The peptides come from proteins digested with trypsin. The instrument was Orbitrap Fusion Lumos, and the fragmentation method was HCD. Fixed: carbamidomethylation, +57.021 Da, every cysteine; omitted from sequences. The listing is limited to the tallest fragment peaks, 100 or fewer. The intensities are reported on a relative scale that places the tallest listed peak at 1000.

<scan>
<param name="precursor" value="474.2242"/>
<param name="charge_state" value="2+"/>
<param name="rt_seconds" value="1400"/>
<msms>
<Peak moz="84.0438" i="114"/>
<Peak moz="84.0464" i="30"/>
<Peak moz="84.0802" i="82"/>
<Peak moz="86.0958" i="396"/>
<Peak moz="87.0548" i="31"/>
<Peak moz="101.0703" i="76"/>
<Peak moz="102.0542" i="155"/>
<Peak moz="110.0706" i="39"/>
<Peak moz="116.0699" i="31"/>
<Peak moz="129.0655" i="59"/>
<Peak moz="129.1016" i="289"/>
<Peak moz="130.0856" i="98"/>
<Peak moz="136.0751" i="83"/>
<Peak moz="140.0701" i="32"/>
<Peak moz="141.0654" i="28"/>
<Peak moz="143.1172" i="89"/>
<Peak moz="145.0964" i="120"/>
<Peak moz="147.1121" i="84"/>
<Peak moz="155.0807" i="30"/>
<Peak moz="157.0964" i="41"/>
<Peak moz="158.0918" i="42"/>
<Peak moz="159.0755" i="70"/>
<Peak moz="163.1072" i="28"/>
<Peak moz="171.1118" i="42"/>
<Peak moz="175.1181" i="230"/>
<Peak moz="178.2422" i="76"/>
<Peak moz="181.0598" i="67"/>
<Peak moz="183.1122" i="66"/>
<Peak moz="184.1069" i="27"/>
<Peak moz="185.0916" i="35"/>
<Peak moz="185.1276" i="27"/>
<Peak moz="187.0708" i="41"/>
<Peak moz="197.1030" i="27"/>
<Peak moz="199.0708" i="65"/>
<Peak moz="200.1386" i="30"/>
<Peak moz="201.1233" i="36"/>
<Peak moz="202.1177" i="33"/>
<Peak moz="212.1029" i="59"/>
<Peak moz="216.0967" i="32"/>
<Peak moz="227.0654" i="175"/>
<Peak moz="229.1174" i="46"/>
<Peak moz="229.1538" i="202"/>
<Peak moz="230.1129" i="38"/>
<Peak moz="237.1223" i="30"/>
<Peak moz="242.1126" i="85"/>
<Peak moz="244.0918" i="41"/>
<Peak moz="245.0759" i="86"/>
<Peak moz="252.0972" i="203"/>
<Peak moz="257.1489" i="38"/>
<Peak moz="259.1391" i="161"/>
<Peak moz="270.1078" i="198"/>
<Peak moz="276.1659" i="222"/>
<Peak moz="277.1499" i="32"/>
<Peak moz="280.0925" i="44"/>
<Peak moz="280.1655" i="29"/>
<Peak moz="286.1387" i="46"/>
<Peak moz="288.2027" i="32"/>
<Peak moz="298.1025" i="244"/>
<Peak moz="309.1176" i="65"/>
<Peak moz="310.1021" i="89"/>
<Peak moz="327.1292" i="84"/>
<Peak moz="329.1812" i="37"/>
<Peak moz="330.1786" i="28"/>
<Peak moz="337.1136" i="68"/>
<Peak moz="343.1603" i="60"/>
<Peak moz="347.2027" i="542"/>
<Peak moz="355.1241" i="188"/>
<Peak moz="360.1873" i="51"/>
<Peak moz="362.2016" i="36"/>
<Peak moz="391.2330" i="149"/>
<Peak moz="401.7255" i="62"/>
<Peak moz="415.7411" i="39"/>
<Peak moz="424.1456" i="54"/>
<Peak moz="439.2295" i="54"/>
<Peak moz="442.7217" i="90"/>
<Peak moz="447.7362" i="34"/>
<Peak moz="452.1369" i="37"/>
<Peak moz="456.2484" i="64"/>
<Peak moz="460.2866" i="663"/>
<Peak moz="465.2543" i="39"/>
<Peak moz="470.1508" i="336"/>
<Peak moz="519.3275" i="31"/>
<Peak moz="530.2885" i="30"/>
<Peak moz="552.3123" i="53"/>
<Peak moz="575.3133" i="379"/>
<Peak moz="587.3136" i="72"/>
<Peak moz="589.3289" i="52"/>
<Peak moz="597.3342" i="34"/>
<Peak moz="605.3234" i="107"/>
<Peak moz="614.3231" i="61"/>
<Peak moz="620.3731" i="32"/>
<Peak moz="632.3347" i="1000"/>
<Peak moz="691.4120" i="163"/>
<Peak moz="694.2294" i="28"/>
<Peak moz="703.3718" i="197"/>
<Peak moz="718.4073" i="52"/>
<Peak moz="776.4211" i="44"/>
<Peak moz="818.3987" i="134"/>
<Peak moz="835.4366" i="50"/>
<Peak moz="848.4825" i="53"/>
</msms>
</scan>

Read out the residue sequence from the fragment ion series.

For the precursor at m/z 474.2242 in charge state 2+, the neutral mass is 946.434 Da.

The y-ion series, read from the C-terminus, with a start of 19.018 (water plus a proton):
y1 175.1181: +156.1003 = R
y2 276.1659: +101.0478 = T
y3 347.2027: +71.0368 = A
y4 460.2866: +113.0839 = L/I
y5 575.3133: +115.0267 = D
y6 632.3347: +57.0214 = G
y7 703.3718: +71.0371 = A
y8 818.3987: +115.0269 = D
MH+ exceeds the last y ion by 129.04, corresponding to E

The spectrum matches EDAGDLATR, whose calculated mass is 946.436 Da. Caveat: nothing in these steps tells L from I.

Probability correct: 99%
Peak assignments: 175.1181 (y1 +R), 276.1659 (y2 +T), 347.2027 (y3 +A), 460.2866 (y4 +L), 575.3133 (y5 +D), 632.3347 (y6 +G), 703.3718 (y7 +A), 818.3987 (y8 +D), 245.0759 (b2 +ED), 158.0918 (y1-NH3), 259.1391 (y2-NH3), 330.1786 (y3-NH3), 614.3231 (y6-H2O), 227.0654 (b2-H2O), 298.1025 (b3-H2O), 355.1241 (b4-H2O), 470.1508 (b5-H2O), 102.0542 (a1), 101.0703 (internal AG-CO), 129.0655 (internal AG), 159.0755 (internal DA-CO), 185.1276 (internal LA), 187.0708 (internal DA), 201.1233 (internal DL-CO), 229.1174 (internal DL), 244.0918 (internal DAG), 286.1387 (internal GDL), 84.0438 (E-H2O immonium), 86.0958 (L/I immonium)